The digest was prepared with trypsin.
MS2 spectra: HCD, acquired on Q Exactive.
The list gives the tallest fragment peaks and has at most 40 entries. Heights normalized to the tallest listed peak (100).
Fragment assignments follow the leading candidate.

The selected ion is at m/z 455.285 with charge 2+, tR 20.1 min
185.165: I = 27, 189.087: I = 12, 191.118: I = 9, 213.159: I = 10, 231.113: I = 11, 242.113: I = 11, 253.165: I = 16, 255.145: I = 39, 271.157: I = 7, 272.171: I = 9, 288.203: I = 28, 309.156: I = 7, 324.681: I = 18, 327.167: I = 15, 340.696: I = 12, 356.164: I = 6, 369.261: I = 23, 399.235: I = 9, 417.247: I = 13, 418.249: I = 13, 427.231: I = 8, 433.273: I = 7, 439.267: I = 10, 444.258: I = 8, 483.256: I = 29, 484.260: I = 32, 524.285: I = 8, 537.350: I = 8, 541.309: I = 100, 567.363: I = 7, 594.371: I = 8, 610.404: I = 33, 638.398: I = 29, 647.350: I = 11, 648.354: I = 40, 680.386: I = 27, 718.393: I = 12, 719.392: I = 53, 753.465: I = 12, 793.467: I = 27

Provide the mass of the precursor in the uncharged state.
Result 908.555 Da; calc: (m/z − 1.00728) × 2.

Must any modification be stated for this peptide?
No reportable modification.

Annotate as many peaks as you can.
185.165 (a2) | 213.159 (b2) | 255.145 (y2-NH3) | 271.157 (y5++) | 272.171 (y2) | 340.696 (y6-NH3++) | 369.261 (b3) | 427.231 (y4-NH3) | 444.258 (y4) | 524.285 (y5-NH3) | 541.309 (y5) | 567.363 (b5) | 610.404 (a6) | 638.398 (b6) | 680.386 (y6-NH3) | 793.467 (y7-NH3)

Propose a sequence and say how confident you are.
#1 VLRPTAPR	secure

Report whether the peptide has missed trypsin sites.
None present.